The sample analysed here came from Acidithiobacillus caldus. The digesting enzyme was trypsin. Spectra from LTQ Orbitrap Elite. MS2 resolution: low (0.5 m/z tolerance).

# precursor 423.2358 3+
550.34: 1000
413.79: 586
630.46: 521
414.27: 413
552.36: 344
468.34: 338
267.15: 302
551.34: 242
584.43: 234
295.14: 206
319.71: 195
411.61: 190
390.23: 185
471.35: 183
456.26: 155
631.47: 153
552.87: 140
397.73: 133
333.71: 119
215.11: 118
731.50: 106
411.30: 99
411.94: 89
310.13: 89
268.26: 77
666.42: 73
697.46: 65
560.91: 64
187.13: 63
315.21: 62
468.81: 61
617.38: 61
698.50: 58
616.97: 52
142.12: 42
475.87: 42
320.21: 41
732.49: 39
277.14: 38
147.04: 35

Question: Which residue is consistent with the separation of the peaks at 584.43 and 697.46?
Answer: The residue mass of leucine or isoleucine (L/I) is 113.08, which matches the gap of 113.03.

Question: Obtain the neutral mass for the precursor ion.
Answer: Using (m/z − 1.00728) × 3, the mass is 1266.686 Da.

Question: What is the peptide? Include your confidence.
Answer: EGMRPLLRPAQ (near certain)

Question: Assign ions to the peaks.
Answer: 147.04 = y1, 187.13 = b2, 277.14 = b5-H2O²⁺, 315.21 = y3, 333.71 = b6-H2O²⁺, 390.23 = b7-H2O²⁺, 397.73 = y7²⁺, 456.26 = b4-H2O, 468.34 = b8-H2O²⁺, 471.35 = y4, 475.87 = y8²⁺, 552.36 = b10-H2O²⁺, 584.43 = y5, 666.42 = b6-H2O, 697.46 = y6